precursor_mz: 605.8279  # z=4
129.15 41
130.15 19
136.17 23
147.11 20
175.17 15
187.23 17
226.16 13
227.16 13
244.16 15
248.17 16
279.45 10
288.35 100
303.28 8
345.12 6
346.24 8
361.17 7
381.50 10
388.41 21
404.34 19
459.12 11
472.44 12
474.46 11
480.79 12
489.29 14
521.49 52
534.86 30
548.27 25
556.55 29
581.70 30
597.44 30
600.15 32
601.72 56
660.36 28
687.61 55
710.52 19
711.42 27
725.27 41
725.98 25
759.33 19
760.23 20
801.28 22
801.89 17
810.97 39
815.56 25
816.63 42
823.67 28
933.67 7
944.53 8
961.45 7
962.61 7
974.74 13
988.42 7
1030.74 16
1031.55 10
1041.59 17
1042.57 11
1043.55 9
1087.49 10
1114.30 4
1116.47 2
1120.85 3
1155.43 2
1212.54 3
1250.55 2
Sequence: SRHEHKGQHDPDRPIGVLLTK
Confidence: near certain
Error: -0.3 ppm; Share of listed intensity explained: 32%; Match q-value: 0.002; Protein: Tight junction protein 2 (Tjp2, Q9Z0U1); Protein's organism: Mus musculus; Order taken from the database: S1-R2, H3-K6, G7-Q8, H9-D10, D12-V17
Peak assignments: y1-H2O+ at 129.15; y1+ at 147.11; b2-H2O+ at 226.16; b2-NH3+ at 227.16; b2+ at 244.16; y2+ at 248.17; y3+ at 361.17; b6++ at 388.41; y4+ at 474.46; b8++ at 480.79; y10++ at 556.55; parent-H2O++++ at 601.72; b18+++ at 687.61; b19+++ at 725.27; y15++ at 823.67; b18++ at 1030.74; b19++ at 1087.49; b10+ at 1212.54

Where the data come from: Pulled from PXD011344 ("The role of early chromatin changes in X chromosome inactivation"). The material is from Mus musculus. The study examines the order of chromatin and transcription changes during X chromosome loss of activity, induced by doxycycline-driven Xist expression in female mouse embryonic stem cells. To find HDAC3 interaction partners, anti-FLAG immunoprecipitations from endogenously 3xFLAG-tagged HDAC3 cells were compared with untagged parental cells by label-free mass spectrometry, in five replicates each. Conditions of this sample: strain: TX1072 female embryonic stem cell line or derived clone; material: embryonic stem cell nuclear extract; extract: anti-FLAG immunoprecipitation, on-bead digest. Cleaved with trypsin. Fragment spectra were generated by HCD and measured on Orbitrap Fusion. MS2 resolution: low (0.5 m/z tolerance).